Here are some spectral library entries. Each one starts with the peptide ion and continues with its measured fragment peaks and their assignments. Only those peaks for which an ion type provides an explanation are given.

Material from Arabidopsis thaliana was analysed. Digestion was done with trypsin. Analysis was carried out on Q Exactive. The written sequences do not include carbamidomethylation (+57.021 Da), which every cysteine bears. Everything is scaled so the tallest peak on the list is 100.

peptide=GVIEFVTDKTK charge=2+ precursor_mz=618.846
475.251 13 y8-H2O 2+
491.281 10 y4
540.798 23 y9 2+
592.331 34 y5
691.400 37 y6
838.467 99 y7
949.497 17 y8-H2O
967.509 100 y8
1080.593 45 y9
Match confidence: very high, 99%

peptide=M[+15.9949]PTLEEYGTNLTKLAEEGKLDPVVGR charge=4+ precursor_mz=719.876
527.325 100 y5
535.304 5 y10 2+
588.268 5 b5
590.820 3 y11-H2O 2+
635.339 13 y12 2+
642.357 28 y6
666.369 12 y19 3+
683.372 4 y13-NH3 2+
691.889 12 y13 2+
703.875 28 p-CH4SO 4+
715.371 19 p-H2O 4+
755.443 39 y7
763.738 14 y21 3+
795.411 4 b14-H2O 2+
806.454 34 y15 2+
844.445 13 y23 3+
863.006 10 y16 2+
920.017 12 y17 2+
937.397 4 b8
940.561 10 y9
999.051 26 y19 2+
1069.595 7 y10
1080.579 20 y20 2+
1198.645 9 y11
1269.683 12 y12
Match confidence: very high, 99%

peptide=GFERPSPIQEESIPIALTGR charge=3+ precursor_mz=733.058
490.241 4 b4
506.761 7 b9 2+
517.311 11 y5
571.295 4 b10 2+
630.392 7 y6
670.318 6 b12-H2O 2+
674.323 5 b6
679.321 3 b12 2+
727.448 100 y7
840.524 3 y8
856.463 11 a8
884.461 21 b8
927.567 12 y9
984.525 3 a9
1012.527 20 b9
1056.604 5 y10
1141.567 7 b10
1185.649 12 y11
1270.623 7 b11
1339.634 30 b12-H2O
1357.634 12 b12
1442.724 22 a13
1470.717 15 b13
Match confidence: very high, 99%

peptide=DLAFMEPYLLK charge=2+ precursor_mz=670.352
633.403 83 y5
762.437 44 y6
893.478 100 y7
1040.541 65 y8
1111.573 80 y9
Match confidence: very high, 99%